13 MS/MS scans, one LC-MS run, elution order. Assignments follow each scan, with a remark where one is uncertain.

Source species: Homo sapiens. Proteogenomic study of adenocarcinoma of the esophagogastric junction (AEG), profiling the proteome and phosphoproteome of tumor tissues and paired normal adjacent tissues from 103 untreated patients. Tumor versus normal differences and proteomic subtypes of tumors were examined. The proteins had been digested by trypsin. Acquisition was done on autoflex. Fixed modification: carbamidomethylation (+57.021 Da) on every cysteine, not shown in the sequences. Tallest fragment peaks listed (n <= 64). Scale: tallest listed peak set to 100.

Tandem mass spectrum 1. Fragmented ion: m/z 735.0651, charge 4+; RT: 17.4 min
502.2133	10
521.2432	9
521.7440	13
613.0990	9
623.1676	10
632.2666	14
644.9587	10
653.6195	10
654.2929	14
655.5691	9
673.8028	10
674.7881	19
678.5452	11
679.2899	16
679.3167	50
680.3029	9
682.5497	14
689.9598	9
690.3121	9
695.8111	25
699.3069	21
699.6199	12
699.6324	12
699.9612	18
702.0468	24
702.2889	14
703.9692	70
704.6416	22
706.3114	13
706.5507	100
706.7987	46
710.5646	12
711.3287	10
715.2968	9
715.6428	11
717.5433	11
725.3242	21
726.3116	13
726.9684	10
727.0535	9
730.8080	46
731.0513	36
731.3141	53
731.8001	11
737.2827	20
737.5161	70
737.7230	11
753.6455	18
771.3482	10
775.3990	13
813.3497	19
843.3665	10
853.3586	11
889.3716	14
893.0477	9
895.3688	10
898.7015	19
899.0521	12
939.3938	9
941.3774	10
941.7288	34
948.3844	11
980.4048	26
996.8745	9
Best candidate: KEEDSHTTLHET[+79.9663]PTTGNHYPSNHQP
Reliability: fair, 65%
Alternative assignments: KEEDSHTTLHETPTTGNHY[+79.9663]PSNHQP (speculative, 10%); KEEDS[+79.9663]HTTLHETPTTGNHYPSNHQP (speculative, 5%); KEEDSHT[+79.9663]TLHETPTTGNHYPSNHQP (speculative, 5%)
Measured neutral mass: 2936.231 Da
Annotated peaks, taking the likeliest candidate: 679.3167 is y6, 730.8080 is precursor-NH3⁴⁺, 695.8111 is b12-H3PO4²⁺, 699.3069 is b18³⁺, 725.3242 is y13²⁺, 898.7015 is b23³⁺, 753.6455 is b19³⁺, 654.2929 is b11²⁺, 726.3116 is b6, 710.5646 is precursor-H3PO4⁴⁺, 653.6195 is b17³⁺, 502.2133 is b4, 521.2432 is b9²⁺

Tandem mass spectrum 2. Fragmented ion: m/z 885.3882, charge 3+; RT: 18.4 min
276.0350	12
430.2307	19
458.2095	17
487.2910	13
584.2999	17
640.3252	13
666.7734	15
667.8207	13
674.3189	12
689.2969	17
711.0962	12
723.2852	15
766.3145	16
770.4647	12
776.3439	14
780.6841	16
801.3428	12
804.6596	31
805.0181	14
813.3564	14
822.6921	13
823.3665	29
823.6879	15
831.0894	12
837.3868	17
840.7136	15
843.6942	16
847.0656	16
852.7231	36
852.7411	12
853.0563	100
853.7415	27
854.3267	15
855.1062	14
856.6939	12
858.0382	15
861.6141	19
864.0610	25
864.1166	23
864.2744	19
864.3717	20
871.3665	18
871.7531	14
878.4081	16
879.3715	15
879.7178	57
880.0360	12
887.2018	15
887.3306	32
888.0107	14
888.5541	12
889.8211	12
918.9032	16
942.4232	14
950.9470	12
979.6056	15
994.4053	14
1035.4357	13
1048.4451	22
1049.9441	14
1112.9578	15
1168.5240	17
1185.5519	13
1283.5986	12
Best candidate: STQIENQHQGAQDTSDLM[+15.9949]S[+79.9663]PSKR
Reliability: fair, 75%
Alternative assignments: STQIENQHQGAQDTS[+79.9663]DLM[+15.9949]SPSKR (speculative, 10%)
Measured neutral mass: 2653.143 Da
Annotated peaks, taking the likeliest candidate: 853.0563 is precursor-H3PO4³⁺ isotope, 879.7178 is precursor-NH3³⁺, 852.7231 is precursor-H3PO4³⁺, 1048.4451 is y18²⁺, 430.2307 is b4, 766.3145 is y13²⁺, 918.9032 is b17-NH3²⁺, 878.4081 is y16-H3PO4²⁺, 1112.9578 is y19²⁺, 879.3715 is precursor-H2O³⁺, 666.7734 is y11²⁺, 942.4232 is y17-H3PO4²⁺, 813.3564 is b15²⁺, 487.2910 is y4, 822.6921 is y21³⁺, 1035.4357 is b19-H3PO4²⁺, 801.3428 is y6

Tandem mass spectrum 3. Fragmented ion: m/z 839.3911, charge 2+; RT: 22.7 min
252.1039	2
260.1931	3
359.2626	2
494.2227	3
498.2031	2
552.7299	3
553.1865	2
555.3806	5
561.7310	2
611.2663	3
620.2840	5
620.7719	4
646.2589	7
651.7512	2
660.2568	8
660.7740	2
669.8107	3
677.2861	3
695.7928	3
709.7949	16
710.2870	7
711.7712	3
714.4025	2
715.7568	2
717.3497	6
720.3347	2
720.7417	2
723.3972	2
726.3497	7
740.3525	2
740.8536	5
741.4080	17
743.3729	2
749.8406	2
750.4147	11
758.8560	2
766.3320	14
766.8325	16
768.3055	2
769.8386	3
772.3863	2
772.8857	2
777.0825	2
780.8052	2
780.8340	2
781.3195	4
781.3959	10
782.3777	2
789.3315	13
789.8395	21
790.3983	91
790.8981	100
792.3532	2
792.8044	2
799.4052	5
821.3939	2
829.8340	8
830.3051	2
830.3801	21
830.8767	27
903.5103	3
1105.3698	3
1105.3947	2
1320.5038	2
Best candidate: RRT[+79.9663]NS[+79.9663]SSSSPVVLK
Reliability: tentative, 60%
Alternative assignments: RRT[+79.9663]NSSSSS[+79.9663]PVVLK (speculative, 10%); RRTNS[+79.9663]SSSS[+79.9663]PVVLK (speculative, 5%)
Measured neutral mass: 1676.768 Da
Annotated peaks, taking the likeliest candidate: 790.8981 is precursor-H3PO4²⁺ isotope, 790.3983 is precursor-H3PO4²⁺, 830.8767 is precursor-NH3²⁺, 830.3801 is precursor-H2O²⁺, 766.8325 is b13²⁺ isotope, 709.7949 is b12²⁺, 766.3320 is b13²⁺, 660.2568 is b11²⁺, 717.3497 is b13-H3PO4²⁺, 555.3806 is y5, 611.2663 is b11-H3PO4²⁺, 677.2861 is b5-H3PO4, 903.5103 is y9, 494.2227 is b3, 260.1931 is y2, 651.7512 is b11-NH3²⁺, 553.1865 is b9-H2O²⁺, 561.7310 is b10-H3PO4²⁺, 1105.3947 is b9-H2O, 359.2626 is y3

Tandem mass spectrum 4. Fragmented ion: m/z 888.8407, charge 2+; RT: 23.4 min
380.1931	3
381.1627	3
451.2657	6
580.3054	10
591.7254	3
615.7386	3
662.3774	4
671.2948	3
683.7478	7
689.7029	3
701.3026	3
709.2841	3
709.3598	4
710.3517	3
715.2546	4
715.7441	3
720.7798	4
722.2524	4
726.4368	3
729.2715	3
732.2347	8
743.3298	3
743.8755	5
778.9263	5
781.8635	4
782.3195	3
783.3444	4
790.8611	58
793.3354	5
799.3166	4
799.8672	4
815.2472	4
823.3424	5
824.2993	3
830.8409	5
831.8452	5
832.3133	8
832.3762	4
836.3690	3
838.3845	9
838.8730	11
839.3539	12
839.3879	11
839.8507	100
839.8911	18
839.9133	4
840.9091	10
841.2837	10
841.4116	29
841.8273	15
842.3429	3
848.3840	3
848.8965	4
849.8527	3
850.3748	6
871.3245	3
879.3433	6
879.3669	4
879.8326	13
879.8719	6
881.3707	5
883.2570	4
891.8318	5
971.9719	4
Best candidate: LSLHEEEGS[+79.9663]SGS[+79.9663]EQK
Reliability: tentative, 50%
Alternative assignments: LSLHEEEGS[+79.9663]S[+79.9663]GSEQK (speculative, 35%); LSLHEEEGSS[+79.9663]GS[+79.9663]EQK (speculative, 15%)
Measured neutral mass: 1775.667 Da
Annotated peaks, taking the likeliest candidate: 839.8507 is precursor-H3PO4²⁺, 879.8326 is precursor-H2O²⁺, 580.3054 is b5, 838.3845 is b7, 732.2347 is y12²⁺, 832.3133 is y14²⁺, 451.2657 is b4, 715.2546 is y6, 709.3598 is b6, 380.1931 is LHE internal

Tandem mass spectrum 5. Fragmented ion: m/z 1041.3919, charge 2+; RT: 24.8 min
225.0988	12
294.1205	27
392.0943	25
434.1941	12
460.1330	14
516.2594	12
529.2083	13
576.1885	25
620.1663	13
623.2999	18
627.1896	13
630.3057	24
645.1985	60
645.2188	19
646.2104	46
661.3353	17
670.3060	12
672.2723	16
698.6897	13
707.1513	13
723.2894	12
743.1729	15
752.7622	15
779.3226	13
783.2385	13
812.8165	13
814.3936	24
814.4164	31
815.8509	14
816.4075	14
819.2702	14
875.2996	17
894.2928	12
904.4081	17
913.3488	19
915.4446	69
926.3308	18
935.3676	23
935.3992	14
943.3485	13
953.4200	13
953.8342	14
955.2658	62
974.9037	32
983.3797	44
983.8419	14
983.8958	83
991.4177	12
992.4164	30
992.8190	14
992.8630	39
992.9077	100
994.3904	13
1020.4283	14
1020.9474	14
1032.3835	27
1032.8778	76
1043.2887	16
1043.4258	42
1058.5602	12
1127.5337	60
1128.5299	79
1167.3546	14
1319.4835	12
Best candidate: SHS[+79.9663]PSS[+79.9663]PDPDTPSPVGDSR
Reliability: fair, 75%
Alternative assignments: SHS[+79.9663]PS[+79.9663]SPDPDTPSPVGDSR (speculative, 10%)
Measured neutral mass: 2080.769 Da
Annotated peaks, taking the likeliest candidate: 1128.5299 is y11 isotope, 1032.8778 is precursor-NH3²⁺, 915.4446 is y9, 955.2658 is b8, 1127.5337 is y11, 645.1985 is b6-H3PO4, 814.4164 is y8, 992.4164 is precursor-H3PO4²⁺, 1032.3835 is precursor-H2O²⁺, 294.1205 is b3-H3PO4, 576.1885 is b5, 392.0943 is b3, 743.1729 is b6, 1167.3546 is b10, 225.0988 is b2, 434.1941 is y4, 670.3060 is y13²⁺

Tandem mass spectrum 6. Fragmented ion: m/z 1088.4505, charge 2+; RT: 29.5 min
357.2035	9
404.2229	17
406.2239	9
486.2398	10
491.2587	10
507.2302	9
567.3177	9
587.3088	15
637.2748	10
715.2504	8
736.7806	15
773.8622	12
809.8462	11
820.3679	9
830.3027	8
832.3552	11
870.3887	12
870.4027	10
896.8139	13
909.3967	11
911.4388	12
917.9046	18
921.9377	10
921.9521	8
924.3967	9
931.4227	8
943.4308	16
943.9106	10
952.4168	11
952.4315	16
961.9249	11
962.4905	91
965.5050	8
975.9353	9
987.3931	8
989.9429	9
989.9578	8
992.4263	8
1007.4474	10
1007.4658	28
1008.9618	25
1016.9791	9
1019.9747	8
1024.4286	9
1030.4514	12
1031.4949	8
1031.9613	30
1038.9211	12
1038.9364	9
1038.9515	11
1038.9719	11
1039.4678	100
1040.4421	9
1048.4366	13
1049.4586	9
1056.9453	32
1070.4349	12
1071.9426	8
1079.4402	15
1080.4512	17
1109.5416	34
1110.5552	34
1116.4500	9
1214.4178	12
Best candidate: SSPS[+79.9663]TENM[+15.9949]HFPSSISSQTR
Reliability: speculative, 30%
Alternative assignments: S[+79.9663]SPSTENM[+15.9949]HFPSSISSQTR (speculative, 20%); SSPST[+79.9663]ENM[+15.9949]HFPSSISSQTR (speculative, 20%); SS[+79.9663]PSTENM[+15.9949]HFPSSISSQTR (speculative, 15%)
Measured neutral mass: 2174.886 Da
Annotated peaks, taking the likeliest candidate: 1039.4678 is precursor-H3PO4²⁺, 962.4905 is y9, 1109.5416 is y10, 404.2229 is y3, 952.4315 is y17-H3PO4²⁺, 1079.4402 is precursor-H2O²⁺, 1214.4178 is b10, 952.4168 is b18-H3PO4²⁺, 491.2587 is y4, 1116.4500 is b10-H3PO4, 992.4263 is y17-H2O²⁺

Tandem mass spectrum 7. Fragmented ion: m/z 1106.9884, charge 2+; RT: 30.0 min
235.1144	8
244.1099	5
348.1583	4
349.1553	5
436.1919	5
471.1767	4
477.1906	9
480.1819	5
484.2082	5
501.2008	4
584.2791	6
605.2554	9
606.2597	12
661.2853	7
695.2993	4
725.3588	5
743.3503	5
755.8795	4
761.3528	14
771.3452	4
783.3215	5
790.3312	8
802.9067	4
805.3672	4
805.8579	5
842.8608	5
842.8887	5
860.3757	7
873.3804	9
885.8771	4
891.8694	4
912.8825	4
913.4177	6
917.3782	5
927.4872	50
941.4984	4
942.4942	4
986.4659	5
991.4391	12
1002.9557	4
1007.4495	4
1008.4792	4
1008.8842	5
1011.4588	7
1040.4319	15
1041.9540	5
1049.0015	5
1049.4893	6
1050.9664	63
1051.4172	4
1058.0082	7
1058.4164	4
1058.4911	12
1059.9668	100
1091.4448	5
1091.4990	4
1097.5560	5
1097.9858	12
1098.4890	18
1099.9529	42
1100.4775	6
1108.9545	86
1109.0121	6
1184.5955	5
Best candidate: EAFEQPQTSST[+79.9663]PPRDLDSK
Reliability: tentative, 55%
Alternative assignments: EAFEQPQTSS[+79.9663]TPPRDLDSK (speculative, 20%); EAFEQPQTS[+79.9663]STPPRDLDSK (speculative, 10%)
Measured neutral mass: 2211.962 Da
Annotated peaks, taking the likeliest candidate: 927.4872 is y8, 1098.4890 is precursor-NH3²⁺, 1097.9858 is precursor-H2O²⁺, 605.2554 is b5, 477.1906 is b4, 860.3757 is y15-NH3²⁺, 1058.0082 is precursor-H3PO4²⁺, 913.4177 is b8-H2O, 1184.5955 is y11-H3PO4, 1097.5560 is y10-H3PO4, 348.1583 is b3, 755.8795 is y14-H3PO4²⁺

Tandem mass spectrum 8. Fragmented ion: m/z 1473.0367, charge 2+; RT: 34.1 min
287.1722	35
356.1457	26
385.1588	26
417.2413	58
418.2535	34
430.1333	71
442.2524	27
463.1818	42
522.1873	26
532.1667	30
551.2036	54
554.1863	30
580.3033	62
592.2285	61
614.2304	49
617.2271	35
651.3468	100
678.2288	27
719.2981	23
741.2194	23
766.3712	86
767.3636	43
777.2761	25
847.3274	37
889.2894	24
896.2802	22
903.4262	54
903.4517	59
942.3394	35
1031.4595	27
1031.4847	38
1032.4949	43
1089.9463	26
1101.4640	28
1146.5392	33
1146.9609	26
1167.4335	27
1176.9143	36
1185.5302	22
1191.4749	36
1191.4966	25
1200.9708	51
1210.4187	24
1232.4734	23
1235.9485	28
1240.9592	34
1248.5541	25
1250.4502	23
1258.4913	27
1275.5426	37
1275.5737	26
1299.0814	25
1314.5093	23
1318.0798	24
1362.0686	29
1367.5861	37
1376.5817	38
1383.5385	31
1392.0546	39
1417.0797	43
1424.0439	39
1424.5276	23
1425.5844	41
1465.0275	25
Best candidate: EGM[+15.9949]NPSYDEYADS[+79.9663]DEDQHDAYLER
Reliability: fair, 70%
Alternative assignments: EGM[+15.9949]NPS[+79.9663]YDEYADSDEDQHDAYLER (speculative, 10%)
Measured neutral mass: 2944.059 Da
Annotated peaks, taking the likeliest candidate: 651.3468 is y5, 766.3712 is y6, 430.1333 is b4-H2O, 580.3033 is y4, 417.2413 is y3, 903.4262 is y7, 614.2304 is b6-H2O, 1032.4949 is y8 isotope, 463.1818 is PSYD internal, 1424.0439 is precursor-H3PO4²⁺, 1031.4847 is y8, 1240.9592 is y20-NH3²⁺, 1146.5392 is y9, 1275.5737 is y10, 777.2761 is b7-H2O

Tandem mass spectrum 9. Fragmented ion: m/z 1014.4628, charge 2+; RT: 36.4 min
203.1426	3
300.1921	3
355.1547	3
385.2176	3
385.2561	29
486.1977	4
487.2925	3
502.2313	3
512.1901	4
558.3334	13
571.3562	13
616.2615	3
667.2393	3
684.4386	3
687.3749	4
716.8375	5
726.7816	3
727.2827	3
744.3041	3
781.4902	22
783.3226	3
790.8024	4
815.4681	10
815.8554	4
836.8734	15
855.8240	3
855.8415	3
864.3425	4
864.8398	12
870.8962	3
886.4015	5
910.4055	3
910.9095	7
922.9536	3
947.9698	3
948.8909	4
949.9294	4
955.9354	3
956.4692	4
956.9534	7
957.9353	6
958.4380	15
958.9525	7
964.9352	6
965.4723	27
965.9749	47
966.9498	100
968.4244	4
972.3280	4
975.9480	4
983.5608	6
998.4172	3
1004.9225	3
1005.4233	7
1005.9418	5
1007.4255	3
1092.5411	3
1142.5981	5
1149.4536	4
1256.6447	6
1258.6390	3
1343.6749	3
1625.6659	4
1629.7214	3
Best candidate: S[+79.9663]KSQSSSNCSNPISVPLR
Reliability: tentative, 50%
Alternative assignments: SKS[+79.9663]QSSSNCSNPISVPLR (speculative, 15%); SKSQS[+79.9663]SSNCSNPISVPLR (speculative, 15%); SKSQSS[+79.9663]SNCSNPISVPLR (speculative, 10%)
Measured neutral mass: 2026.911 Da
Annotated peaks, taking the likeliest candidate: 965.9749 is precursor-H3PO4²⁺ isotope, 385.2561 is y3, 965.4723 is precursor-H3PO4²⁺, 781.4902 is y7, 571.3562 is y5, 1256.6447 is y11, 1005.9418 is precursor-NH3²⁺, 1142.5981 is y10, 1149.4536 is b11-H3PO4, 1625.6659 is b15-H2O, 1343.6749 is y12, 300.1921 is ISV internal, 667.2393 is b6-H2O, 684.4386 is y6

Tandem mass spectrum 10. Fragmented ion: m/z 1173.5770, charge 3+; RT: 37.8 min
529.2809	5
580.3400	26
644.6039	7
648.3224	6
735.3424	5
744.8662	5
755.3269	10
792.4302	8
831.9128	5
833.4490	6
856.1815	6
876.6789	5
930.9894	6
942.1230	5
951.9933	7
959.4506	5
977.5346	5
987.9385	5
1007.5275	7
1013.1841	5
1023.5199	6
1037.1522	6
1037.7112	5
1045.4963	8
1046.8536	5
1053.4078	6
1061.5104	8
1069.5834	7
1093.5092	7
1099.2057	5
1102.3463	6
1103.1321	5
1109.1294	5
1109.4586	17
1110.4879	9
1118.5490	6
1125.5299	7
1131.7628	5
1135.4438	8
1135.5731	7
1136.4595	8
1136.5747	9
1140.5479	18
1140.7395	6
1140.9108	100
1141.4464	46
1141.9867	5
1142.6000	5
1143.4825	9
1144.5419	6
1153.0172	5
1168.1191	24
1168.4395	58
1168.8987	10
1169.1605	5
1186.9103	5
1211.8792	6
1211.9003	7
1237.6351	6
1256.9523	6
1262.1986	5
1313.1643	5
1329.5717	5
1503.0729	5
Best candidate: GS[+79.9663]IDREDGSLQGPIGNQHIYQPVGKPDPAAPPK
Reliability: speculative, 35%
Alternative assignments: GSIDREDGS[+79.9663]LQGPIGNQHIYQPVGKPDPAAPPK (speculative, 15%); GSIDREDGSLQGPIGNQHIY[+79.9663]QPVGKPDPAAPPK (speculative, 10%)
Measured neutral mass: 3517.709 Da
Annotated peaks, taking the likeliest candidate: 1140.9108 is precursor-H3PO4³⁺, 580.3400 is y6, 1140.5479 is b11-H3PO4, 755.3269 is b7-H3PO4, 792.4302 is y8, 1007.5275 is y19²⁺, 977.5346 is y10

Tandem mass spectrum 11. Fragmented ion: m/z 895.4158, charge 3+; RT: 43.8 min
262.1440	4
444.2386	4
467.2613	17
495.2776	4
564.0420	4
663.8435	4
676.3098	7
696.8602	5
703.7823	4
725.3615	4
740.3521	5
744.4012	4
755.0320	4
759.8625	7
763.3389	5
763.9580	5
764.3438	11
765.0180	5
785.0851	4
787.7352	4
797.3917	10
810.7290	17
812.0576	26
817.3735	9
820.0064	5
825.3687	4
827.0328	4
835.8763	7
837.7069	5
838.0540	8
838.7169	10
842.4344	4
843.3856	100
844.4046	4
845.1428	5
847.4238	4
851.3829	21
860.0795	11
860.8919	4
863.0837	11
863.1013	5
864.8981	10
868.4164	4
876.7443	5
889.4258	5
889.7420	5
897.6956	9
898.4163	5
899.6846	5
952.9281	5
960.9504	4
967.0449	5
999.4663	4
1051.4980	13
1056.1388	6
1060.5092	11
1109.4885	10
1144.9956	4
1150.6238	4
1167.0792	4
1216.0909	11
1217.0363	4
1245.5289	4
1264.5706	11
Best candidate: GVPNVIS[+79.9663]EDTLKGQDSLSTDTGQSR
Reliability: good, 85%
Chemical formula: C106H179N32O47P | Monoisotopic mass: 2683.2338 Da | Cleavages seen: 10 of 24 | Measured neutral mass: 2683.226 Da
Annotated peaks: 843.3856 is y23³⁺, 851.3829 is y8, 467.2613 is b5, 1051.4980 is y10, 764.3438 is y7, 1060.5092 is y20-H3PO4²⁺, 1264.5706 is y23²⁺, 1109.4885 is y20²⁺, 817.3735 is b15²⁺, 759.8625 is b14²⁺, 676.3098 is y13²⁺, 740.3521 is y14²⁺, 889.7420 is precursor-NH3³⁺, 847.4238 is y16²⁺, 860.8919 is b16²⁺, 960.9504 is b18²⁺

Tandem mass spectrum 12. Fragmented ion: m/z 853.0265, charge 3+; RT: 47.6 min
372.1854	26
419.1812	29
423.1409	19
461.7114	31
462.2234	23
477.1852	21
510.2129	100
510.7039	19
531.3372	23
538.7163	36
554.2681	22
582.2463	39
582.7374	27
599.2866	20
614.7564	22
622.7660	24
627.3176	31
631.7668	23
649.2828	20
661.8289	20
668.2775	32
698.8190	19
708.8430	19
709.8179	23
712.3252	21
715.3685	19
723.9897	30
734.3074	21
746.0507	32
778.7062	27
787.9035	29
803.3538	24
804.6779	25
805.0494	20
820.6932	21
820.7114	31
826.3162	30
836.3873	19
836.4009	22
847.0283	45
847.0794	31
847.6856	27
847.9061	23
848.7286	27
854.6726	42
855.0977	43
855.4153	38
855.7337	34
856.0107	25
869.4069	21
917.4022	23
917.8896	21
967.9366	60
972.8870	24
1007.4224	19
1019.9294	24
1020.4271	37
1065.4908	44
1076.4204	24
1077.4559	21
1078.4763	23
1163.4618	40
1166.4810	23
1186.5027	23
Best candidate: NVM[+15.9949]SAFGLTDDQVSGPPS[+79.9663]APAEDR
Reliability: good, 90%
Chemical formula: C103H162N29O43PS | Monoisotopic mass: 2556.0840 Da | Cleavages seen: 8 of 23 | Measured neutral mass: 2556.058 Da
Annotated peaks: 510.2129 is y9²⁺, 847.0283 is precursor-H2O³⁺, 1065.4908 is y11-H3PO4, 1163.4618 is y11, 582.2463 is y11²⁺, 1020.4271 is y19²⁺ isotope, 538.7163 is y10²⁺, 419.1812 is y3, 372.1854 is QVSG internal, 1019.9294 is y19²⁺, 1076.4204 is y10, 622.7660 is y12-H2O²⁺, 631.7668 is y12²⁺, 836.4009 is b8, 917.8896 is y17²⁺

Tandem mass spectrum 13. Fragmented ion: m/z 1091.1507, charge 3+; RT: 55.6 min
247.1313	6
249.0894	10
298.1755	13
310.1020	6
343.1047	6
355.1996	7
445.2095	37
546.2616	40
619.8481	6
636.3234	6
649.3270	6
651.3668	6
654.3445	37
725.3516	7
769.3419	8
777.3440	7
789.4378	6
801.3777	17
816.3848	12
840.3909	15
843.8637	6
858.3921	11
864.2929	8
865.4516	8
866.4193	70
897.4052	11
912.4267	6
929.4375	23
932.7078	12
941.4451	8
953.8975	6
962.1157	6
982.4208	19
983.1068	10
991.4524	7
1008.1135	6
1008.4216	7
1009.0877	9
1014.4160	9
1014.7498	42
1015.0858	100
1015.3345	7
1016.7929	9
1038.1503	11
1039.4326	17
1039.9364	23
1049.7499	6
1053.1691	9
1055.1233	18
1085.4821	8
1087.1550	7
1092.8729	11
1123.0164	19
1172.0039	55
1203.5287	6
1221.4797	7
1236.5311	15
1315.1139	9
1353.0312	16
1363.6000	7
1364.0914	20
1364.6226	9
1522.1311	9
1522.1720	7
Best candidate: [+42.0106]-AALM[+15.9949]TPGTGAPPAPGDFSGEGS[+79.9663]QGLPDPSPEPK
Reliability: good, 85%
Alternative assignments: [+42.0106]-AALM[+15.9949]TPGTGAPPAPGDFS[+79.9663]GEGSQGLPDPSPEPK (speculative, 5%)
Chemical formula: C138H212N35O53PS | Monoisotopic mass: 3270.4428 Da | Cleavages seen: 9 of 32 | Measured neutral mass: 3270.430 Da
Annotated peaks, taking the likeliest candidate: 866.4193 is y8, 1172.0039 is y23²⁺, 546.2616 is b5, 445.2095 is b4, 654.3445 is y6, 1039.9364 is y20²⁺ isotope, 929.4375 is b10, 1364.0914 is y28²⁺ isotope, 1123.0164 is y23-H3PO4²⁺, 801.3777 is b8, 1039.4326 is y20²⁺, 840.3909 is b9-H2O, 298.1755 is b3, 858.3921 is b9, 249.0894 is M[+15.9949]T internal, 1085.4821 is precursor-NH3³⁺, 355.1996 is y3-H2O, 1363.6000 is y28²⁺, 636.3234 is y6-H2O, 953.8975 is y18-NH3²⁺